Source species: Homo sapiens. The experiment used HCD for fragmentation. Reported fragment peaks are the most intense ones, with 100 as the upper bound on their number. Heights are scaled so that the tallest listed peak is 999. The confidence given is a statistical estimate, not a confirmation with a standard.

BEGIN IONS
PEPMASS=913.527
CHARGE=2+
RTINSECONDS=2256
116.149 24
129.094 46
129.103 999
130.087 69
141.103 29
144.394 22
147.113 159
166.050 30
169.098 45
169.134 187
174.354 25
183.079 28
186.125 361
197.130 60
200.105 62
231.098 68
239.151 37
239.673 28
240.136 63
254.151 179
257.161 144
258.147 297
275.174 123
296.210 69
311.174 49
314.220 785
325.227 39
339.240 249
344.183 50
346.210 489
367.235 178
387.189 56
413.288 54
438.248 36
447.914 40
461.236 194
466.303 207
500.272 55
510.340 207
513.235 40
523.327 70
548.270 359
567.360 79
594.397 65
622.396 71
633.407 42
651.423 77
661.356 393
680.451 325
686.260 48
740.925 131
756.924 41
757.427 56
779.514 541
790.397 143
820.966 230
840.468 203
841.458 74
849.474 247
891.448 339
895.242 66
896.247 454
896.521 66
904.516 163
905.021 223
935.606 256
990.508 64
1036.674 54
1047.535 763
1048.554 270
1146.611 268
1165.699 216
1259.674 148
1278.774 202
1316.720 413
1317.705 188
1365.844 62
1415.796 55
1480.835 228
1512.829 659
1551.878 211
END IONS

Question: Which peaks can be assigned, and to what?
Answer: y1+ +K (147.11) | y2+ +Q (275.17) | y3+ +A (346.21) | y4+ +D (461.24) | y5+ +S (548.27) | y6+ +L (661.36) | y7+ +E (790.40) | y8+ +T (891.45) | y9+ +V (990.51) | y10+ +G (1047.54) | y11+ +V (1146.61) | y12+ +L (1259.67) | y13+ +G (1316.72) | y14+ +V (1415.80) | y15+ +P (1512.83) | y15++ (756.92) | y16++ +K (820.97) | y17++ +G (849.47) | b2+ +KG (186.13) | b3+ +K (314.22) | b5+ +PV (510.34) | b6+ +G (567.36) | b7+ +L (680.45) | b8+ +V (779.51) | b10+ +GV (935.61) | b12+ +TE (1165.70) | b13+ +L (1278.77) | b15+ +SD (1480.84) | b15++ (740.93) | b16+ +A (1551.88) | b17++ +Q (840.47) | y1-H2O+ (129.10) | y1-NH3+ (130.09) | y2-H2O+ (257.16) | y2-NH3+ (258.15) | b2-NH3+ (169.10) | b3-H2O+ (296.21) | parent-H2O++ (904.52) | parent-NH3++ (905.02) | int PV-CO (169.13) | int PV (197.13) | int AQ (200.11) | int TE (231.10) | int PVG (254.15) | int KPV (325.23) | int TEL (344.18) | int PVGL (367.24) | int GVTE (387.19) | int PVGLV (466.30) | int PVGLVG (523.33) | y15++ iso1 (757.43)

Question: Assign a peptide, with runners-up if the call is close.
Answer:
#1 KGKPVGLVGVTELSDAQK, probability 0.99

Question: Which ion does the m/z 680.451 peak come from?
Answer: Identity of m/z 680.451: b7+ - the first 7 residues (KGKPVGL), charge 1+.

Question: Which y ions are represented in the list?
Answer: y1, y2, y3, y4, y5, y6, y7, y8, y9, y10, y11, y12, y13, y14, y15, y16 and y17.

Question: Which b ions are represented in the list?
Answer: b2, b3, b5, b6, b7, b8, b10, b12, b13, b15, b16 and b17.